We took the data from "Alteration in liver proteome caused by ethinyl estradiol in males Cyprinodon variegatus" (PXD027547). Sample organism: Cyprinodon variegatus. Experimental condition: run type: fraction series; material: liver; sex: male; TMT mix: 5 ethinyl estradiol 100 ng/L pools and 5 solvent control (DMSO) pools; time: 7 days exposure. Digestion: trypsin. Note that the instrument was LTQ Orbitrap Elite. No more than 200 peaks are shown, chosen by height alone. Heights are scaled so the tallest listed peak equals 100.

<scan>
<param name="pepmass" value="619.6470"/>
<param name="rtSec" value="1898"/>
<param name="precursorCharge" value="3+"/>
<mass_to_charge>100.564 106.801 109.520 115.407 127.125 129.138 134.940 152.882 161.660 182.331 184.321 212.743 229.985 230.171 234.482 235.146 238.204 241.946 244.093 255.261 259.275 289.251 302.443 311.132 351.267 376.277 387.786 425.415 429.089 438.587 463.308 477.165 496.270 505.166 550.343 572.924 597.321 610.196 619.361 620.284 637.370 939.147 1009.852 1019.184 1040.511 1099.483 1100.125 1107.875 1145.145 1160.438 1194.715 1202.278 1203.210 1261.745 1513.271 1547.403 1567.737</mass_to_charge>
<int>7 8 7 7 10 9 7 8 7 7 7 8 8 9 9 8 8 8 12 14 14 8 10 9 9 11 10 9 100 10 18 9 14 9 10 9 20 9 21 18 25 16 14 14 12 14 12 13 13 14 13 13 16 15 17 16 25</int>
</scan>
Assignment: [TMT6plex]-EHTTSSSSSSSSSK[TMT6plex] (0.90)
Molecular formula: C68[13C]8H127N19[15N]2O32
Monoisotopic mass: 1855.9165 Da
Precursor error: +1.4 ppm
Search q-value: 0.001
Protein's organism: Cyprinodon variegatus
Measured neutral mass: 1855.919 Da
Residues the ladder does not order: E1-H2, T4-S10
Fragment annotation:
  127.13 reporter ion
  129.14 reporter ion
  230.17 cleaved tag
  376.28 y_1
  463.31 y_2
  496.27 b_2
  550.34 y_3
  597.32 b_3
  619.36 y_4-H2O
  637.37 y_4